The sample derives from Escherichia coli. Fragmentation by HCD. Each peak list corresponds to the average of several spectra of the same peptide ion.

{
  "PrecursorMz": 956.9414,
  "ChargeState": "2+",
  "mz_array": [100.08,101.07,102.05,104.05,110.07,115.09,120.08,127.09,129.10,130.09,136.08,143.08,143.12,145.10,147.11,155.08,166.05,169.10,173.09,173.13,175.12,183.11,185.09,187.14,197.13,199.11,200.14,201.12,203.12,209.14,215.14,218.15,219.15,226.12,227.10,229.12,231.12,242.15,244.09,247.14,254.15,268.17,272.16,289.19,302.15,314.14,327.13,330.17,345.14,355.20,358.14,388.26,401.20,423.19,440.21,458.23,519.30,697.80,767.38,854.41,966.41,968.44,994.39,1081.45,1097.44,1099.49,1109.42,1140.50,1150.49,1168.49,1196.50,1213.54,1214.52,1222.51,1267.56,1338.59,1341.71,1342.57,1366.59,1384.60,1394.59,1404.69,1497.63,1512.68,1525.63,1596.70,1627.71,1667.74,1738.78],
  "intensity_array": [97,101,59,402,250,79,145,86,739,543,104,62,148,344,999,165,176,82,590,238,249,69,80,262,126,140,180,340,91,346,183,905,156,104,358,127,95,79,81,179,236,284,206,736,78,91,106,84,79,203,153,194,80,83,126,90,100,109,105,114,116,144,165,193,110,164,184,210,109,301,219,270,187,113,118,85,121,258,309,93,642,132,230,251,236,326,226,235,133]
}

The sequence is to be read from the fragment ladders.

Precursor m/z 956.9414, charge 2+, neutral mass 1911.868 Da.

In the y series, reading runs from the C-terminus and begins at water plus a proton (19.018):
y1 147.11: +128.09 = K
y2 218.15: +71.04 = A
y3 289.19: +71.04 = A
y4 388.26: +99.07 = V
y5 519.30: +131.04 = M
y7 767.38: +248.08 = perhaps M(+15.99) + T (order unknown)
y8 854.41: +87.03 = S
y10 1099.49: +245.08 = perhaps M + N (order unknown)
y11 1213.54: +114.05 = N
y12 1342.57: +129.03 = E
y14 1512.68: +170.11 = perhaps A + V, or G + L/I (order unknown)
y15 1627.71: +115.03 = D
Subtract the last y ion from the whole peptide (MH+): 285.17 = perhaps V + W (order unknown)

b ions: N-terminus first, starting mass one proton (1.007):
b2 173.09: +172.08 = perhaps A + T (order unknown)
b4 401.20: +228.11 = perhaps D + L/I, or E + V, or M + P (order unknown)
b5 458.23: +57.03 = G
b? 1394.59: +936.36 = residues not identified by this step
b? 1525.63: +131.04 = M

Joining the ladders at b 173.09 and y 1627.71: 113.08 = L/I
Joining the ladders at b 458.23 and y 1342.57: 113.08 = L/I

Putting the steps together: <172.08>LDGLEN<245.08>S<248.08>MVAAK. This is not a full sequence. Each L may be isoleucine.

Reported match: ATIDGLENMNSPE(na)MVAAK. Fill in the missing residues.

- AT: calculated 172.085, observed 172.08
- MN: calculated 245.083, observed 245.08
- PE(na): calculated 248.077, observed 248.08
Calculated mass 1911.868 Da; observed 1911.868 Da.

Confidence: secure
Peaks accounted for: [(147.11, "y1"), (218.15, "y2"), (289.19, "y3"), (388.26, "y4"), (519.30, "y5"), (767.38, "y7"), (854.41, "y8"), (1099.49, "y10"), (1213.54, "y11"), (1342.57, "y12"), (1512.68, "y14"), (1627.71, "y15"), (173.09, "b2"), (401.20, "b4"), (458.23, "b5"), (1394.59, "b13"), (1525.63, "b14"), (129.10, "y1-H2O"), (130.09, "y1-NH3"), (200.14, "y2-H2O"), (201.12, "y2-NH3"), (272.16, "y3-NH3"), (1196.50, "y11-NH3"), (155.08, "b2-H2O"), (268.17, "b3-H2O"), (440.21, "b5-H2O"), (145.10, "a2"), (1366.59, "a13"), (1497.63, "a14"), (115.09, "internal AA-CO"), (143.08, "internal AA"), (185.09, "internal SP"), (187.14, "internal TI-CO"), (197.13, "internal TI-H2O"), (203.12, "internal MV-CO"), (215.14, "internal TI"), (229.12, "internal ID"), (231.12, "internal MV"), (242.15, "internal VAA"), (244.09, "internal EN"), (302.15, "internal MVA"), (330.17, "internal TID"), (102.05, "immonium E"), (104.05, "immonium M"), (219.15, "y2 isotope")]